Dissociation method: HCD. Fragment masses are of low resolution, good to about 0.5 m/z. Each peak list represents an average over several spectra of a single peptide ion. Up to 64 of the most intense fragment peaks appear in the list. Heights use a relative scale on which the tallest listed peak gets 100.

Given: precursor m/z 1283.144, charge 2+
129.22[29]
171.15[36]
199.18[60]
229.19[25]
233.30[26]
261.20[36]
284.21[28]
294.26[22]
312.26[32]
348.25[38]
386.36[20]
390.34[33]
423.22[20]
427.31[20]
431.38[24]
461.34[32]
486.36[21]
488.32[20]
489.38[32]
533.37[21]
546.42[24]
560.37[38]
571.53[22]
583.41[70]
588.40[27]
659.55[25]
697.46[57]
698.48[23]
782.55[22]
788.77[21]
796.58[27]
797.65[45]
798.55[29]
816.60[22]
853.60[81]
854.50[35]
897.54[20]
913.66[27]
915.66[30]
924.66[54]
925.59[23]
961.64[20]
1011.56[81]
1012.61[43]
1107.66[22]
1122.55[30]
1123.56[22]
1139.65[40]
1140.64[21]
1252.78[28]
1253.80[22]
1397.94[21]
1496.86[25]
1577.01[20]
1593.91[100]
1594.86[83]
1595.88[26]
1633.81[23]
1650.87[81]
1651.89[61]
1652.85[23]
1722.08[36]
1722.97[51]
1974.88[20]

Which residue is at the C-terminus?
That is lysine (K).

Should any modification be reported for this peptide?
Yes, the peptide carries carbamidomethylation on C21.

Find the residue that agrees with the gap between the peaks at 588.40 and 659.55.
The two peaks differ by 71.15; this matches alanine (A), residue mass 71.04.

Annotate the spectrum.
129.22 -> y1-H2O, 171.15 -> a2, 199.18 -> b2, 294.26 -> y2 or b3-H2O, 312.26 -> b3, 423.22 -> y3, 431.38 -> a4, 583.41 -> y4, 588.40 -> b5, 659.55 -> b6, 697.46 -> y5, 796.58 -> y6, 797.65 -> y14²⁺, 816.60 -> a8, 853.60 -> y7, 854.50 -> y7 iso1, 897.54 -> b9-H2O, 915.66 -> b9, 924.66 -> y8, 1011.56 -> y9, 1012.61 -> y9 iso1, 1122.55 -> y10-NH3, 1123.56 -> y10-NH3 iso1, 1139.65 -> y10, 1140.64 -> y10 iso1, 1252.78 -> y11, 1253.80 -> y11 iso1, 1496.86 -> y13, 1593.91 -> y14, 1594.86 -> y14 iso1, 1633.81 -> y15-NH3, 1650.87 -> y15, 1651.89 -> y15 iso1, 1722.08 -> y16

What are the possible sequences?
VVLFEAGQAGPPFLQSAGVNC(cam)EFK
Reliability: confident, 99%

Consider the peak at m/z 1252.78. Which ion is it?
Peak m/z 1252.78 -> y11: the last 11 residues (LQSAGVNCEFK), charge 1+.

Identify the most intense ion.
The signal at m/z 1593.91 is annotated y14: the last 14 residues (PPFLQSAGVNCEFK), charge 1+.